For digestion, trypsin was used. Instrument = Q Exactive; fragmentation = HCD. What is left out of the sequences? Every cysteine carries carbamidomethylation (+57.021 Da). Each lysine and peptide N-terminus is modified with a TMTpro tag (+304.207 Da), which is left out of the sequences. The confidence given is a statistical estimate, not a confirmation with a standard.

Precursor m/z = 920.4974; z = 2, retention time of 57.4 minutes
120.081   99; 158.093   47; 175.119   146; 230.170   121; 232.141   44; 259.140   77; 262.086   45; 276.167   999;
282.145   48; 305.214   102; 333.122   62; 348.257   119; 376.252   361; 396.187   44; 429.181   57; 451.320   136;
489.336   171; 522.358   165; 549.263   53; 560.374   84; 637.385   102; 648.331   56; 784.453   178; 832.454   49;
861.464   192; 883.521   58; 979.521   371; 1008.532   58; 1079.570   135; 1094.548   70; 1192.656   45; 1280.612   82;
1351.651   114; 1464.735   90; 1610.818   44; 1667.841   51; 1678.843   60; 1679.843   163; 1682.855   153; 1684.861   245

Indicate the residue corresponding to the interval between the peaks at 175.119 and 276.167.
Observed difference: 101.048. Matching residue: threonine (T). Residue mass: 101.048.

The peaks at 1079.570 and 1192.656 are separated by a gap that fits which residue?
Observed difference: 113.086. Matching residue: leucine or isoleucine (L/I). Residue mass: 113.084.

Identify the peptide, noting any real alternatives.
AIAGEDFAIVASDTR
How sure: fairly confident

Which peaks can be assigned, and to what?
{"120.08": "imm F", "158.09": "y1-NH3", "175.12": "y1", "259.14": "y2-NH3", "276.17": "y2", "305.21": "tag ion", "348.26": "a1", "376.25": "b1", "489.34": "b2", "549.26": "y5", "560.37": "b3", "648.33": "y6", "832.45": "y8", "861.46": "b6", "979.52": "y9", "1008.53": "b7", "1079.57": "b8", "1094.55": "y10", "1192.66": "b9", "1280.61": "y12", "1351.65": "y13", "1464.74": "y14"}

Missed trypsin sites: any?
None present.

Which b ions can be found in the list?
b1, b2, b3, b6, b7, b8 and b9.